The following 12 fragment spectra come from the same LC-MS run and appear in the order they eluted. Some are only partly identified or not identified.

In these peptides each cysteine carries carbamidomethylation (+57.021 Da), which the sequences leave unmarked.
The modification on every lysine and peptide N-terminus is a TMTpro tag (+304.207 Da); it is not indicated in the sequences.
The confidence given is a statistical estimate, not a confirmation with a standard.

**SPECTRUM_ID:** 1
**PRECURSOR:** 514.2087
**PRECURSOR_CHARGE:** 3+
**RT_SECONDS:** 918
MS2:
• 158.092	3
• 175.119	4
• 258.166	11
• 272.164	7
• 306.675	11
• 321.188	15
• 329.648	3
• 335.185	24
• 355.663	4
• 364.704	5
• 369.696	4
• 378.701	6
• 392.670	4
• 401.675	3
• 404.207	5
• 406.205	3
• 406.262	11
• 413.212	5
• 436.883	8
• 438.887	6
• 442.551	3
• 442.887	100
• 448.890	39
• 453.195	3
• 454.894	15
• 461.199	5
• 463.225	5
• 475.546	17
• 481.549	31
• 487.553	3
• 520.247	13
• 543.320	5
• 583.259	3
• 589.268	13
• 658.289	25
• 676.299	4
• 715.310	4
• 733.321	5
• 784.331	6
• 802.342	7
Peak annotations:
m/z 175.119: y1
m/z 406.205: y4
m/z 463.225: y5
m/z 520.247: y6
m/z 406.262: b1
m/z 543.320: b2
m/z 272.164: b2^2+
m/z 355.663: b3^2+
m/z 158.092: y1-17
m/z 589.268: y7-98
m/z 676.299: y8-98
m/z 733.321: y9-98
m/z 306.675: b3-98^2+
m/z 335.185: b4-98^2+
m/z 378.701: b5-98^2+
m/z 481.549: prec-98^3+
Possible identities:
1. THS[Phospho]GSS[Phospho]GGSGSR	very high, 98%
Modified residues: phosphorylation on S3 and phosphorylation on S6 | Matched intensity: 33% | From protein: Abl interactor 1 (ABI1, Q8IZP0) | Residues: 238-249

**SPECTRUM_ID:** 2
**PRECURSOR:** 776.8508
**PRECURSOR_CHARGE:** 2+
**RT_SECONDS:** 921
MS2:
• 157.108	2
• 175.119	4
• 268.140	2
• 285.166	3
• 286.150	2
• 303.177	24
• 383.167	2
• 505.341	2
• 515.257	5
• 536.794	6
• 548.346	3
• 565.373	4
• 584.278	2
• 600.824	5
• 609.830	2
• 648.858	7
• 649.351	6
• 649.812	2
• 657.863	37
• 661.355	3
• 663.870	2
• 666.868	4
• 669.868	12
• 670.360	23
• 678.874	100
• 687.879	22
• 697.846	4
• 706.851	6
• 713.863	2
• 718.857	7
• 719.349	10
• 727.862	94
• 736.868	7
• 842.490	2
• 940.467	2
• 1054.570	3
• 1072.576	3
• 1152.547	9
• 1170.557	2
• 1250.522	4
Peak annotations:
m/z 175.119: y1
m/z 303.177: y2
m/z 515.257: y4
m/z 548.346: b2
m/z 1250.522: b7
m/z 157.108: y1-18
m/z 285.166: y2-18
m/z 286.150: y2-17
m/z 584.278: y5-98
m/z 940.467: b5-98
m/z 1152.547: b7-98
m/z 727.862: prec-98^2+
Possible identities:
1. SRS[Phospho]RS[Phospho]PDQR	high, 90%
2. S[Phospho]RSRS[Phospho]PDQR	very low, 5%
The peaks do not settle the modification site.
Modified residues: phosphorylation on S3 and phosphorylation on S5 | Matched intensity: 35% | From protein: Tight junction protein 1 (TJP1, Q07157) | Residues: 311-319

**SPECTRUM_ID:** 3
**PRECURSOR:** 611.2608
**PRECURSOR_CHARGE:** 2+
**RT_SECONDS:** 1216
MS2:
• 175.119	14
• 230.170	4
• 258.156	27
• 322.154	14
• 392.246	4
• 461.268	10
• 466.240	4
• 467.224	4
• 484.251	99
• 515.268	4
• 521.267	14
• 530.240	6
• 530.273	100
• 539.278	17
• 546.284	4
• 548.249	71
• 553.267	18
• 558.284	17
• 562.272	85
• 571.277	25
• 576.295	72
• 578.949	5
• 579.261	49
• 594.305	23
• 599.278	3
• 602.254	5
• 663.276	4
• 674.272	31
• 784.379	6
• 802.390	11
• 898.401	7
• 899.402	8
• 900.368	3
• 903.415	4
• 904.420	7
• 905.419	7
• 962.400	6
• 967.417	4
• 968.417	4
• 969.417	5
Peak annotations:
m/z 175.119: y1
m/z 322.154: y2
m/z 548.249: y4
m/z 663.276: y5
m/z 392.246: b1
m/z 674.272: b3
m/z 900.368: b5
m/z 258.156: y2-64
m/z 484.251: y4-64
m/z 530.240: y4-18
m/z 599.278: y5-64
m/z 461.268: b2-98
m/z 576.295: b3-98
m/z 802.390: b5-98
m/z 562.272: prec-98^2+
m/z 579.261: prec-64^2+
m/z 602.254: prec-18^2+
Possible identities:
1. SS[Phospho]DPEM[Oxidation]R	very high, 98%
Modified residues: phosphorylation on S2 and oxidation on M6 | Matched intensity: 63% | From protein: Transcription factor E3 (TFE3, P19532) | Residues: 376-382

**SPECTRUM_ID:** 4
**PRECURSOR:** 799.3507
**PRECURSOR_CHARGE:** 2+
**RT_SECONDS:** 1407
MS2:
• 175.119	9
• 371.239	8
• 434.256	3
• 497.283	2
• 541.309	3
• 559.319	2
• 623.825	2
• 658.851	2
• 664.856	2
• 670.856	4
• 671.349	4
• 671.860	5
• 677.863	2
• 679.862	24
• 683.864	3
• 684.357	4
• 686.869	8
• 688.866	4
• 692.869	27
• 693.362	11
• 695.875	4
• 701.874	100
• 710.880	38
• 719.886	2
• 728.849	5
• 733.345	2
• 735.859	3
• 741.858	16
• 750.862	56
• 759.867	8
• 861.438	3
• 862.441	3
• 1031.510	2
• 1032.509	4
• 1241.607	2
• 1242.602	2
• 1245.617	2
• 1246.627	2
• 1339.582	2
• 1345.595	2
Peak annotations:
m/z 175.119: y1
m/z 371.239: y3
m/z 434.256: b1
m/z 541.309: y5-98
m/z 861.438: b5-98
m/z 862.441: b5-98 isotope
Possible identities:
1. ES[Phospho]SRDTS[Phospho]PVR	low, 45%
2. ESS[Phospho]RDTS[Phospho]PVR	very low, 30%
3. ES[Phospho]SRDT[Phospho]SPVR	very low, 5%
The peaks do not settle the modification site.
From protein: CLIP-associating protein 2 (CLASP2, O75122) | Residues: 535-544

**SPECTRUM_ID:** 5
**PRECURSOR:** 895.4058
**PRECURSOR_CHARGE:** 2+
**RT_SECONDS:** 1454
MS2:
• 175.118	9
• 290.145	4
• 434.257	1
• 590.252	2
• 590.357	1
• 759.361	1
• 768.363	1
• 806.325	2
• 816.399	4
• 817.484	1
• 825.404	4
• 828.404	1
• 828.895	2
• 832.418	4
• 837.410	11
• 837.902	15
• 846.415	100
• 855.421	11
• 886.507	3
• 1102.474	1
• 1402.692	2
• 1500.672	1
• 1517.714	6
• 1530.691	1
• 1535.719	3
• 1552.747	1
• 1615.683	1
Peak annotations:
m/z 175.118: y1
m/z 290.145: y2
m/z 590.252: y5
m/z 806.325: y7
m/z 434.257: b1
m/z 590.357: b2
m/z 817.484: b4
m/z 1500.672: b10
m/z 1615.683: b11
m/z 1102.474: y10-98
m/z 886.507: b5-98
m/z 1402.692: b10-98
m/z 1517.714: b11-98
m/z 759.361: b11-98^2+
m/z 846.415: prec-98^2+
Possible identities:
1. ERLNS[Phospho]SENGEDR	high, 95%
Modified residues: phosphorylation on S5 | Matched intensity: 70% | From protein: Arginine/serine-rich coiled-coil protein 2 (RSRC2, Q7L4I2) | Residues: 100-111

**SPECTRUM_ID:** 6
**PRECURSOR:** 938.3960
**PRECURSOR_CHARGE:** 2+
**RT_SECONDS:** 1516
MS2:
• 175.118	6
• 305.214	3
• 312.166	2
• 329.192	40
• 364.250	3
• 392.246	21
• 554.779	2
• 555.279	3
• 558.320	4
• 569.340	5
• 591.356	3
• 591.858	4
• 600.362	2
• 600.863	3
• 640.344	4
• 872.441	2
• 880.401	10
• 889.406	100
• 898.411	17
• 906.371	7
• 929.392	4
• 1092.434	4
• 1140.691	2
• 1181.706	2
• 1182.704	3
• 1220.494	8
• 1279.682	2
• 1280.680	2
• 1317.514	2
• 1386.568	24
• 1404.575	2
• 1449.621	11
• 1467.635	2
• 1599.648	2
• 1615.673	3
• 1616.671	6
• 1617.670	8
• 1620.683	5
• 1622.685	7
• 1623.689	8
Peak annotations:
m/z 175.118: y1
m/z 329.192: y3
m/z 906.371: y9
m/z 1092.434: y11
m/z 1220.494: y13
m/z 392.246: b1
m/z 312.166: y3-17
m/z 1386.568: y15-98
m/z 558.320: b3-98
m/z 872.441: b7-98
m/z 1449.621: b13-98
m/z 364.250: a1
m/z 889.406: prec-98^2+
m/z 929.392: prec-18^2+
m/z 305.214: tag ion
Possible identities:
1. SPS[Phospho]GAGEGASCSDGPR	high, 85%
2. S[Phospho]PSGAGEGASCSDGPR	very low, 5%
The peaks do not settle the modification site.
Modified residues: phosphorylation on S3 | Matched intensity: 68% | From protein: G protein-regulated inducer of neurite outgrowth 1 (GPRIN1, Q7Z2K8) | Residues: 73-88

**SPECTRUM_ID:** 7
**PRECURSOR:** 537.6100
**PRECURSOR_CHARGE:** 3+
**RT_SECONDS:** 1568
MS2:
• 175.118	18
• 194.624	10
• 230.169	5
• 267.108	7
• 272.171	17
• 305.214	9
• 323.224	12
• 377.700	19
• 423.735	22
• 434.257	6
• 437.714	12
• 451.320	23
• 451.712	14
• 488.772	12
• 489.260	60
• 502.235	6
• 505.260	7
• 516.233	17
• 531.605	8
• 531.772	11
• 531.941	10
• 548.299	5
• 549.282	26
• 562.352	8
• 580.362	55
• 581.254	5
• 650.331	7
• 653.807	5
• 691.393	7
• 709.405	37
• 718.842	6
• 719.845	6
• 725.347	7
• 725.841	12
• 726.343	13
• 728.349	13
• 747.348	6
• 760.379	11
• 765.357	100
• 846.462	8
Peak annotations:
m/z 451.320: y1
m/z 580.362: y2
m/z 709.405: y3
m/z 846.462: y4
m/z 423.735: y4^2+
m/z 531.772: y6^2+
m/z 434.257: b1
m/z 549.282: b2
m/z 650.331: b3
m/z 765.357: b4
m/z 451.712: b5^2+
m/z 516.233: b6^2+
m/z 562.352: y2-18
m/z 691.393: y3-18
m/z 747.348: b4-18
m/z 531.605: prec-18^3+
m/z 267.108: int(HE)
m/z 305.214: tag ion
m/z 531.941: prec-18^3+ isotope
Possible identities:
1. EDTDHEEK	very high, 99%
Modified residues: only the fixed ones | Matched intensity: 59% | From protein: PC4 and SFRS1-interacting protein (PSIP1, O75475) | Residues: 120-127

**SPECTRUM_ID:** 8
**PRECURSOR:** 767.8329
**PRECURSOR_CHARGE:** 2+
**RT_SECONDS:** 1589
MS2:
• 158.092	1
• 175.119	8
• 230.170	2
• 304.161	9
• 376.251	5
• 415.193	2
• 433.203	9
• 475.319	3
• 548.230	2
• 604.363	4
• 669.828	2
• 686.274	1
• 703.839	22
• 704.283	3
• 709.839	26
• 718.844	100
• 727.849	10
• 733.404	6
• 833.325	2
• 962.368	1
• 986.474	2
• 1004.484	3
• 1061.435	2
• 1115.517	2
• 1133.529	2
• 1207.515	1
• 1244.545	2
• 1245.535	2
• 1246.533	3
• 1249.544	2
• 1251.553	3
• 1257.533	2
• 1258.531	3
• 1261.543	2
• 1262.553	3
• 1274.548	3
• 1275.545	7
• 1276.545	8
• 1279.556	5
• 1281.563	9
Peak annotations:
m/z 175.119: y1
m/z 304.161: y2
m/z 433.203: y3
m/z 548.230: y4
m/z 376.251: b1
m/z 475.319: b2
m/z 604.363: b3
m/z 733.404: b4
m/z 158.092: y1-17
m/z 415.193: y3-18
m/z 704.283: y6-98
m/z 833.325: y7-98
m/z 962.368: y8-98
m/z 1061.435: y9-98
m/z 1004.484: b7-98
m/z 1133.529: b8-98
m/z 718.844: prec-98^2+
Possible identities:
1. AVEESS[Phospho]DEER	low, 55%
2. AVEES[Phospho]SDEER	low, 45%
The peaks do not settle the modification site.
From protein: HIRA-interacting protein 3 (HIRIP3, Q9BW71) | Residues: 138-147

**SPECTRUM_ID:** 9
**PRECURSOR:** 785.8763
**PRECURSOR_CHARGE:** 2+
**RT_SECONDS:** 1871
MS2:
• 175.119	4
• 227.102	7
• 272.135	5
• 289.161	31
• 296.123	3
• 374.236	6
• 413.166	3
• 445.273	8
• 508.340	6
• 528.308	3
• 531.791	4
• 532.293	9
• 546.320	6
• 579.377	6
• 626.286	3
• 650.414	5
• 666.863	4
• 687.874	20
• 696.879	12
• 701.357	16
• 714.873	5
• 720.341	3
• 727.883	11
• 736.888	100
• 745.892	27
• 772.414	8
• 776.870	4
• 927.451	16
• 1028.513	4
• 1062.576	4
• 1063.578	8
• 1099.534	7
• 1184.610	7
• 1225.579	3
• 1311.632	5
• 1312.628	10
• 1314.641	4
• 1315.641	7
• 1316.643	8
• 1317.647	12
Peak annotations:
m/z 175.119: y1
m/z 289.161: y2
m/z 701.357: y6
m/z 927.451: y8
m/z 1099.534: y10
m/z 272.135: y2-17
m/z 445.273: b2-98
m/z 546.320: b3-98
m/z 626.286: b3-18
m/z 772.414: b5-98
m/z 1184.610: b9-98
m/z 736.888: prec-98^2+
m/z 776.870: prec-18^2+
m/z 227.102: int(PE)
Possible identities:
1. S[Phospho]ATPEPVTDNR	very high, 99%
Modified residues: phosphorylation on S1 | Matched intensity: 54% | From protein: Regulation of nuclear pre-mRNA domain-containing protein 2 (RPRD2, Q5VT52) | Residues: 356-366

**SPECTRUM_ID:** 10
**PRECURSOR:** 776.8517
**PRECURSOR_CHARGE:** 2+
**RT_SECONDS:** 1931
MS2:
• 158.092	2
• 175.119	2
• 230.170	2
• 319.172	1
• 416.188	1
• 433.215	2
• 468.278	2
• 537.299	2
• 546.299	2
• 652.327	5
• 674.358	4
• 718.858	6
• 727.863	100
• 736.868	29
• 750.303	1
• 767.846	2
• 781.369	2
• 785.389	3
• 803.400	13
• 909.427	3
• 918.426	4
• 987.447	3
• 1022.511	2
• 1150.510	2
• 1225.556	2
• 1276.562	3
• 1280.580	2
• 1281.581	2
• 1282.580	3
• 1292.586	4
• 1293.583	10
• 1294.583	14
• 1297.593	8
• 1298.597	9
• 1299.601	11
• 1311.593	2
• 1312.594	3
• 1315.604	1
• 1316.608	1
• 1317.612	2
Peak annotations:
m/z 175.119: y1
m/z 319.172: y3
m/z 433.215: y4
m/z 546.299: y5
m/z 674.358: y6
m/z 803.400: y7
m/z 918.426: y8
m/z 468.278: b1
m/z 750.303: b3
m/z 158.092: y1-17
m/z 416.188: y4-17
m/z 785.389: y7-18
m/z 987.447: y9-98
m/z 537.299: b2-98
m/z 652.327: b3-98
m/z 781.369: b4-98
m/z 909.427: b5-98
m/z 1022.511: b6-98
m/z 727.863: prec-98^2+
m/z 767.846: prec-18^2+
Possible identities:
1. YS[Phospho]DEQLNSGR	very high, 99%
Modified residues: phosphorylation on S2 | Matched intensity: 57% | From protein: Adenomatous polyposis coli protein (APC, P25054) | Residues: 1031-1040

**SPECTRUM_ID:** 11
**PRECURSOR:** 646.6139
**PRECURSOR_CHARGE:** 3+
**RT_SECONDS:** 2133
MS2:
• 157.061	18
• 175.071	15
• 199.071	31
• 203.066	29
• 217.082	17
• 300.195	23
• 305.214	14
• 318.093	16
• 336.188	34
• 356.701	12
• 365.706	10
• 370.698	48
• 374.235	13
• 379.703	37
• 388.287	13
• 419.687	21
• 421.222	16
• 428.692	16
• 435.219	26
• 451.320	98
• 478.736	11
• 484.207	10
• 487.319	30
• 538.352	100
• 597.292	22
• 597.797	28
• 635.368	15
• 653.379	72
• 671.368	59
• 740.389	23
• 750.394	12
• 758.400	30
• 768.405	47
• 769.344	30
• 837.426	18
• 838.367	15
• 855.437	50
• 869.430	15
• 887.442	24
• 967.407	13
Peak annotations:
m/z 451.320: y1
m/z 538.352: y2
m/z 653.379: y3
m/z 768.405: y4
m/z 855.437: y5
m/z 635.368: y3-18
m/z 750.394: y4-18
m/z 837.426: y5-18
m/z 487.319: b2-98
m/z 769.344: b4-98
m/z 175.071: int(DS-28)
m/z 199.071: int(SE-18)
m/z 203.066: int(DS)
m/z 217.082: int(SE)
m/z 318.093: int(SDD)
m/z 305.214: tag ion
Possible identities:
1. S[Phospho]LS[Phospho]DSESDDSK	high, 90%
2. S[Phospho]LSDS[Phospho]ESDDSK	very low, 10%
The peaks do not settle the modification site.
Modified residues: phosphorylation on S1 and phosphorylation on S3 | Matched intensity: 53% | From protein: Chromobox protein homolog 3 (CBX3, Q13185) | Residues: 93-103

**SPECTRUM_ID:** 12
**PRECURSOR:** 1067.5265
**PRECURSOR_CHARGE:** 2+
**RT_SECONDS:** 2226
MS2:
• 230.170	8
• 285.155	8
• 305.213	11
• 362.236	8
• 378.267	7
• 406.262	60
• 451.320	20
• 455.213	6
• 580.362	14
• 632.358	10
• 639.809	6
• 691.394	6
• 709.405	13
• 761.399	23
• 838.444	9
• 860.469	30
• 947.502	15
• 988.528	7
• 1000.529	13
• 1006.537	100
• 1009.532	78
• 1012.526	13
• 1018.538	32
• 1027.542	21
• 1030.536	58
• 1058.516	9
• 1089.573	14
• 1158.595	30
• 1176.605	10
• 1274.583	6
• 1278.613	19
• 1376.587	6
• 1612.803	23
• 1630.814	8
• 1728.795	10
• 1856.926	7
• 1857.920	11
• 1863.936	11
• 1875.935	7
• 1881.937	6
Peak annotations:
m/z 451.320: y1
m/z 580.362: y2
m/z 709.405: y3
m/z 838.444: y4
m/z 1006.537: y6
m/z 1274.583: y8
m/z 1728.795: y12
m/z 406.262: b1
m/z 632.358: b3
m/z 761.399: b4
m/z 860.469: b5
m/z 947.502: b6
m/z 691.394: y3-18
m/z 988.528: y6-18
m/z 1089.573: y7-98
m/z 1176.605: y8-98
m/z 1630.814: y12-98
m/z 1030.536: b7-98
m/z 378.267: a1
m/z 1018.538: prec-98^2+
m/z 1058.516: prec-18^2+
m/z 455.213: int(PEEV)
m/z 305.213: tag ion
Possible identities:
1. TPEEVST[Phospho]PAEEEK	very high, 99%
Modified residues: phosphorylation on T7 | Matched intensity: 63% | From protein: Ankyrin-2 (ANK2, Q01484) | Residues: 3797-3809

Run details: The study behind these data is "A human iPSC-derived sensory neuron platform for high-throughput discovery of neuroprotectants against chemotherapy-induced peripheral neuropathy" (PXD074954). Sample organism: Homo sapiens. The sample: run type: fraction series; extract: Fe-NTA phosphopeptide enrichment; fraction: 17. Enzyme: trypsin. MS2 spectra: HCD, acquired on Orbitrap Ascend.